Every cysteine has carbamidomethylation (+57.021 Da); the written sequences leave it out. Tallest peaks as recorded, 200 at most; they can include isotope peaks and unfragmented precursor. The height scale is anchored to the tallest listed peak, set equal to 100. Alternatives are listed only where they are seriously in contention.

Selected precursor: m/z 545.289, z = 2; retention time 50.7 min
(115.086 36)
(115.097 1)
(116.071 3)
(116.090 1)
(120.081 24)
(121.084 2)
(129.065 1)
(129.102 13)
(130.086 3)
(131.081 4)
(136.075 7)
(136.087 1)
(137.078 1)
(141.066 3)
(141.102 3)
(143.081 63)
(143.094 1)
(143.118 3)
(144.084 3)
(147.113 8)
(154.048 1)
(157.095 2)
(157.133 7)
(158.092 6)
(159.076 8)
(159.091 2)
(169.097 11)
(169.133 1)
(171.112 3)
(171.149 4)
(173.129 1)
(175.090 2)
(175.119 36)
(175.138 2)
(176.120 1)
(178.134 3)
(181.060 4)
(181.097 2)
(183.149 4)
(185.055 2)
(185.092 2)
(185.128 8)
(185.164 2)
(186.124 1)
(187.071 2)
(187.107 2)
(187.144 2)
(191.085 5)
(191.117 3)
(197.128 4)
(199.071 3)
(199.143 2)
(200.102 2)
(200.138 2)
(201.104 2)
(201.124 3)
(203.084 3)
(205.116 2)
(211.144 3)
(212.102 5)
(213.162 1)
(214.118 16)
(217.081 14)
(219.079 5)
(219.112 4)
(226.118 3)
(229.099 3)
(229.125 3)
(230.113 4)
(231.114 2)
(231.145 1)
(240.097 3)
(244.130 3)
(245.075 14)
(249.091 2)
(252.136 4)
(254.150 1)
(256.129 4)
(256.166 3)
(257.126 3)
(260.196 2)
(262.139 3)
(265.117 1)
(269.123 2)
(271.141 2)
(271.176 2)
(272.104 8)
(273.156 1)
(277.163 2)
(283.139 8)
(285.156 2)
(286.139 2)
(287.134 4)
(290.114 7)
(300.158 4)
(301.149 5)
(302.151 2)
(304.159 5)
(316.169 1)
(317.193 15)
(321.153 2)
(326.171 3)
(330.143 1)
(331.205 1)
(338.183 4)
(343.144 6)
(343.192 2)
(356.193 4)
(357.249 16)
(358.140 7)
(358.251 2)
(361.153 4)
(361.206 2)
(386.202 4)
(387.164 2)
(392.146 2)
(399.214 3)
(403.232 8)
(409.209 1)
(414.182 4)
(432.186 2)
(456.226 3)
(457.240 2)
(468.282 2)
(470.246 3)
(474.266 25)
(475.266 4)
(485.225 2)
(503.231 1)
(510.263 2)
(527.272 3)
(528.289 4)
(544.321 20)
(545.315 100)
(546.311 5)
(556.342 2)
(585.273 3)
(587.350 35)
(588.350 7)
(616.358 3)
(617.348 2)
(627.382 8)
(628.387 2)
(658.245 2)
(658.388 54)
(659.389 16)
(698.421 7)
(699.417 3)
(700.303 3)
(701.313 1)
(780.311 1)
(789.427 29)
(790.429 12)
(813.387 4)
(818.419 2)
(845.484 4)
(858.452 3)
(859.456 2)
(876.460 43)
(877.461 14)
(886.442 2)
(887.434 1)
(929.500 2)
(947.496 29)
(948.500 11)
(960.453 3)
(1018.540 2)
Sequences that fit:
1) AAASMALAVER, probability 99%
Modifications: none
Molecular formula: C45H80N14O15S
Calculated mass: 1088.5648 Da
Share of listed intensity explained: 54%
Bond coverage: 10 of 10
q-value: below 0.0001
Protein match: Hydroxypyruvate reductase (ttuD, Q1LRD5)
Residues: 49-59
Species: Cupriavidus metallidurans
Neutral mass: 1088.563 Da
Order not shown by the fragments: none
Fragment matches:
175.119	y1+
304.159	y2+
403.232	y3+
474.266	y4+
587.350	y5+
658.388	y6+
789.427	y7+
876.460	y8+
947.496	y9+
1018.540	y10+
143.081	b2+
214.118	b3+
301.149	b4+
432.186	b5+
503.231	b6+
158.092	y1-NH3+
287.134	y2-NH3+
386.202	y3-NH3+
457.240	y4-NH3+
858.452	y8-H2O+
283.139	b4-H2O+
414.182	b5-H2O+
115.086	a2+
186.124	a3+
273.156	a4+
131.081	internal AS-CO
141.066	internal AS-H2O
143.118	internal AV-CO
157.133	internal AL-CO
159.076	internal AS
171.112	internal AV
175.090	internal MA-CO
185.128	internal AL
191.085	internal SM-CO
203.084	internal MA
212.102	internal AAS-H2O
219.079	internal SM
230.113	internal AAS
256.166	internal ALA
272.104	internal ASM-H2O
290.114	internal ASM
316.169	internal MAL
361.153	internal AASM
116.090	a2+ iso1
144.084	b2+ iso1
176.120	y1+ iso1
231.114	internal AAS iso1
302.151	b4+ iso1
475.266	y4+ iso1
588.350	y5+ iso1
659.389	y6+ iso1
790.429	y7+ iso1
859.456	y8-H2O+ iso1
877.461	y8+ iso1
948.500	y9+ iso1
Probably co-isolated: DEFAAAQPLK, 2+, precursor 545.28. Ions: y1+ 147.113, b2+ 245.075, y2+ 260.196, y3+ 357.249, b3+ 392.146, y5+ 556.342, y6+ 627.382, y7+ 698.421, y8+ 845.484

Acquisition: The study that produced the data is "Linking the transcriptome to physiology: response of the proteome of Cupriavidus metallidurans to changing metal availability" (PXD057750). Sample: Cupriavidus metallidurans CH34. Sample conditions: medium: Tris-buffered mineral salt medium with sodium gluconate. Enzyme: trypsin. Mass spectrometer: Orbitrap Exploris 480. Fragmentation method: HCD.